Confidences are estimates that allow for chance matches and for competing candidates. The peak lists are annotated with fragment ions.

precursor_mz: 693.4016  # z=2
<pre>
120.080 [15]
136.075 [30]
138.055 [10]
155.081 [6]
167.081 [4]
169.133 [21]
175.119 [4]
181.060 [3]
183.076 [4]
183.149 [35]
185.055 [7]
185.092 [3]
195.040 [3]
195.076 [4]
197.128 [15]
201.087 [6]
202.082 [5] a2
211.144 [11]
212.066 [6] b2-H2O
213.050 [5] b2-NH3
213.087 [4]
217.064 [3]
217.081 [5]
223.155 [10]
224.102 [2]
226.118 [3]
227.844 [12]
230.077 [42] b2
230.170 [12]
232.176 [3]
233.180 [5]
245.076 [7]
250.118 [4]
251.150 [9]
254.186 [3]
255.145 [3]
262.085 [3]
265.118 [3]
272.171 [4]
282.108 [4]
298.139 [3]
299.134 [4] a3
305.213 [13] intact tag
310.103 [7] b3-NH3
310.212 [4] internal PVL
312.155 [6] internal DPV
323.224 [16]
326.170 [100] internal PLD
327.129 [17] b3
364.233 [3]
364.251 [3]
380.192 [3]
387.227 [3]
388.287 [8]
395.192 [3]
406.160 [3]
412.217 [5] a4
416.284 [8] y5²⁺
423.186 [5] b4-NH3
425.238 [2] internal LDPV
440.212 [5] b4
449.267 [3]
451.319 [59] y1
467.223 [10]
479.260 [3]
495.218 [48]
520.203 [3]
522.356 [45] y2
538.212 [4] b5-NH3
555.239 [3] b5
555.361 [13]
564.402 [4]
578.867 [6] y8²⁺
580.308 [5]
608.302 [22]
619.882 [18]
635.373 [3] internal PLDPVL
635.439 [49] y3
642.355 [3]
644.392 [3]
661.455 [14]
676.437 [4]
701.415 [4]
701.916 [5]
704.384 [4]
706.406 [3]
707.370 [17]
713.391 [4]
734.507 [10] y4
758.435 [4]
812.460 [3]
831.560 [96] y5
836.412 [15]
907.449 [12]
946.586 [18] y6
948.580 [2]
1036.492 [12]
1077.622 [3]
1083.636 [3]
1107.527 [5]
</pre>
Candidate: DNPLDPVLAK(+304.21) - confident, 99%
Modifications: a TMTpro tag on K10 | Theoretical neutral mass: 1384.7887 Da | Explained intensity: 48% | Backbone bonds with an ion: 8 of 9

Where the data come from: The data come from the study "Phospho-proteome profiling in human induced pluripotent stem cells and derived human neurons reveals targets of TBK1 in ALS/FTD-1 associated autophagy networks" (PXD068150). The sample material stems from Homo sapiens. Recorded for this sample: method: TMTpro 18-plex, Orbitrap HCD MS2. The proteins had been digested by trypsin. The experiment used HCD for fragmentation.